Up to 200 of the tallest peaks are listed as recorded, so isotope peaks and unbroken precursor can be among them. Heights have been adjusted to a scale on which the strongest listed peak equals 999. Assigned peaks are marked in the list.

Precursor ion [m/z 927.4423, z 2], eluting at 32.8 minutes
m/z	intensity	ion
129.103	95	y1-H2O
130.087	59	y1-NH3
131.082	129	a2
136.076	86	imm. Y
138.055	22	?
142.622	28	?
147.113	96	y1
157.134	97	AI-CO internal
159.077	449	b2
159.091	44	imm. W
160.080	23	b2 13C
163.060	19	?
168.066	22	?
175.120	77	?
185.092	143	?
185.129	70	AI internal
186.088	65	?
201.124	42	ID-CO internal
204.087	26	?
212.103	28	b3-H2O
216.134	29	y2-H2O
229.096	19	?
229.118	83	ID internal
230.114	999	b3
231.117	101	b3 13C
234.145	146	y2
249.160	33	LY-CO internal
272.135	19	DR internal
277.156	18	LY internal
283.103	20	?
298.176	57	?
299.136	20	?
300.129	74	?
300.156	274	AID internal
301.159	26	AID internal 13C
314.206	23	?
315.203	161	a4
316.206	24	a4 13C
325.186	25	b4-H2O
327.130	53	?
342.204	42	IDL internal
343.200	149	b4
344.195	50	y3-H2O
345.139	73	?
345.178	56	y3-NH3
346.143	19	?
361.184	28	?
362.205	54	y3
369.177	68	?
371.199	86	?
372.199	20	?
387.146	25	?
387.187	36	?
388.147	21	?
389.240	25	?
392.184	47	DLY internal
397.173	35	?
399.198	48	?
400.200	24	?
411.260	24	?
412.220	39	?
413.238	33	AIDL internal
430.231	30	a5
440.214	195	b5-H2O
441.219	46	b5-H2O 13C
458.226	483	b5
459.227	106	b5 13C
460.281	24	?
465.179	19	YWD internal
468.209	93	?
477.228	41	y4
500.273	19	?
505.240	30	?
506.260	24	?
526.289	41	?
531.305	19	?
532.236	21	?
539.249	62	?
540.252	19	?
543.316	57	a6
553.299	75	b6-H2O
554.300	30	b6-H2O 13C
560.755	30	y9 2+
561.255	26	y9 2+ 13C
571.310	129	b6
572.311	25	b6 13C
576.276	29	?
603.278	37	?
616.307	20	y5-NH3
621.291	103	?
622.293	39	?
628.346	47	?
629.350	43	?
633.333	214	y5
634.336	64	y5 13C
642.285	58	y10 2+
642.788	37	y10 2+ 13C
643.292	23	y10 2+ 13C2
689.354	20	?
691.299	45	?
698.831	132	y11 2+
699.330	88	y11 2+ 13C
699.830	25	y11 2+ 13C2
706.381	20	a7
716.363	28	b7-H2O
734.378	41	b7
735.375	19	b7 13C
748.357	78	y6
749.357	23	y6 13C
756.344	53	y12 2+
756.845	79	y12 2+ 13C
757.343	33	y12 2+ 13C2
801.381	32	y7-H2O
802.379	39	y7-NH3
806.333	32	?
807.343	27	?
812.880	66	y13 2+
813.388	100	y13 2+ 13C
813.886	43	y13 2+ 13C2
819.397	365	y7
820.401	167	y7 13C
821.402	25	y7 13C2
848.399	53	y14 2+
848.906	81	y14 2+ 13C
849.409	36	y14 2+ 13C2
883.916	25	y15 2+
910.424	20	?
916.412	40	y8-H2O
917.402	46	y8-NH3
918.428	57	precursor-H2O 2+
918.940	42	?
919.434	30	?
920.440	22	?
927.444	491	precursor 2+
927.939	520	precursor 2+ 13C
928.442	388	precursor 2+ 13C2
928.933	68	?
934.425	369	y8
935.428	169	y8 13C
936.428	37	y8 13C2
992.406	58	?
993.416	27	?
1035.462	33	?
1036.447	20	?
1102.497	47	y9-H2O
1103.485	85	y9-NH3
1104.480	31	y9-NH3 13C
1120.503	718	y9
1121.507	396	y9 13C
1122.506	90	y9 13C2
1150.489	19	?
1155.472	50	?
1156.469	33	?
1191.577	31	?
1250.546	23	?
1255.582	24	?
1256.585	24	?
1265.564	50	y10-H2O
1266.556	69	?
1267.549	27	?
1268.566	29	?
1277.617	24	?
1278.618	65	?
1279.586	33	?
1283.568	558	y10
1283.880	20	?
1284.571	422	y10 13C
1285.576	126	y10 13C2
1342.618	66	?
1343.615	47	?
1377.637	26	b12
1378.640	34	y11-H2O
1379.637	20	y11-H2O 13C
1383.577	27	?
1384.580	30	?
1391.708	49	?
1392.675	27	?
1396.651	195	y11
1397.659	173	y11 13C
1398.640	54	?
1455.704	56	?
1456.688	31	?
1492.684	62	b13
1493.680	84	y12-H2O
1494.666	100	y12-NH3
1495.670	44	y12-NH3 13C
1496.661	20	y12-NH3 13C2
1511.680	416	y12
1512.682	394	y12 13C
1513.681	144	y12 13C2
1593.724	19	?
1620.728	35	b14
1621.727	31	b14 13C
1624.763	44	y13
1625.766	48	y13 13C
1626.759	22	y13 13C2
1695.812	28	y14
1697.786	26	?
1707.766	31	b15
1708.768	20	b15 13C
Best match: SAAIDLYWDADRDQSK (prob. 0.99)
Modifications: none
Molecular formula: C80H120N22O29
Monoisotopic mass: 1852.8592 Da
Error: +5.9 ppm
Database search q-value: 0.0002
Observed mass: 1852.870 Da
Order not fixed by the main ion series: none

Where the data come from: The sample: material: dried whole insect powder. Digestion was done with trypsin. Analysis was carried out on Q Exactive HF.